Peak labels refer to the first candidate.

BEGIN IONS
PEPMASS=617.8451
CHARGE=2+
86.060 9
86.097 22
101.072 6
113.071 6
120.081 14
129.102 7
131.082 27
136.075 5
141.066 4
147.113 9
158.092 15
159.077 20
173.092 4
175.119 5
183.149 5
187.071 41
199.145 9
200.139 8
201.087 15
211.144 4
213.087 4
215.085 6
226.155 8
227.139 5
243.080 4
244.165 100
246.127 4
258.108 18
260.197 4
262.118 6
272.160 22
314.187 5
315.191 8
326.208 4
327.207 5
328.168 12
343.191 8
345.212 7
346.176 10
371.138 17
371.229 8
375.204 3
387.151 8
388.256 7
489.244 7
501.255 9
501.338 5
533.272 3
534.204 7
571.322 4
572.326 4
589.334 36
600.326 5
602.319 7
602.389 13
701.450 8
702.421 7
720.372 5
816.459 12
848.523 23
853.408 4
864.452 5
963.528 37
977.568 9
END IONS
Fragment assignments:
- L/I immonium, 86.097
- F immonium, 120.081
- y1-H2O, 129.102
- a1, 131.082
- y1, 147.113
- b1, 159.077
- IP-CO internal, 183.149
- IP internal, 211.144
- y2-H2O, 226.155
- y2-NH3, 227.139
- y2, 244.165
- FN internal, 262.118
- b2, 272.160
- PFT-H2O internal, 328.168
- y3, 345.212
- PFT internal, 346.176
- LFN internal, 375.204
- b4, 533.272
- y5-H2O, 571.322
- y5, 589.334
- y6, 702.421
- y7, 816.459
- y8, 963.528
Likeliest peptide: [+57.0215]-TLFNIPFTPK
Conf.: 85%
Also possible: other, probability 15%
Mods: carbamidomethylation on the N-terminus | Mass error: -0.1 ppm | Share of listed intensity explained: 53% | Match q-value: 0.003 | Protein: Vitellogenin (NEMVEDRAFT_v1g205229, A7S177) | Taxon: Nematostella vectensis

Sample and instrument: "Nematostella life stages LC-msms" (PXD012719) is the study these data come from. The sample was obtained from Nematostella vectensis. The protease used was trypsin. What were the spectra measured on? Q Exactive. Peaks come from MaxQuant's processed lists, in which most multiply charged fragments are given as 1+.